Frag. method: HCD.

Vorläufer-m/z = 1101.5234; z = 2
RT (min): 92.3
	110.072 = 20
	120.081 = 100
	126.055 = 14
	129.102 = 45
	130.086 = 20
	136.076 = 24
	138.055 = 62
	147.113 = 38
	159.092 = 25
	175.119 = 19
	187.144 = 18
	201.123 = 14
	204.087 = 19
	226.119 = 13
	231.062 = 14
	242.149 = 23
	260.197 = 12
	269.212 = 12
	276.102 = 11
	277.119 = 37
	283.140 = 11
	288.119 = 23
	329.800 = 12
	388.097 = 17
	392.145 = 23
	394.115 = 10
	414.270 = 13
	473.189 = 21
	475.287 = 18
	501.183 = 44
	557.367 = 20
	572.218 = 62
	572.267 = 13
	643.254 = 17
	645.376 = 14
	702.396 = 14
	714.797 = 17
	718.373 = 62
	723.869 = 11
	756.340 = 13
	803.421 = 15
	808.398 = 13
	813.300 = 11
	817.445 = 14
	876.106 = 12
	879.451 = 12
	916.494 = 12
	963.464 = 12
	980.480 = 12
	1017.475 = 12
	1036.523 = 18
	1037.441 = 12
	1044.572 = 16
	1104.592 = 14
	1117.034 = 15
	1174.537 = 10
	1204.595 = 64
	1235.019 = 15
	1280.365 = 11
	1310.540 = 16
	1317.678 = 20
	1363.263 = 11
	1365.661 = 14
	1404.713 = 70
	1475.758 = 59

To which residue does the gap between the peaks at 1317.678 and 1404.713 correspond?
A gap of 87.035 fits serine (S), residue mass 87.032.

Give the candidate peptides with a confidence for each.
FEDTSFASLC(cam)NLVNENTLK (confidence 99%)

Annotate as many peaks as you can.
m/z 120.081: imm. F
m/z 129.102: y1-18
m/z 130.086: y1-17
m/z 147.113: y1
m/z 260.197: y2
m/z 277.119: b2
m/z 392.145: b3
m/z 475.287: y4
m/z 718.373: y6
m/z 817.445: y7
m/z 963.464: y17(2+)
m/z 1044.572: y9
m/z 1204.595: y10
m/z 1317.678: y11
m/z 1404.713: y12
m/z 1475.758: y13

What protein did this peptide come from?
ATP-dependent RNA helicase DDX18 (DDX18, Q9NVP1), residues 174 to 192.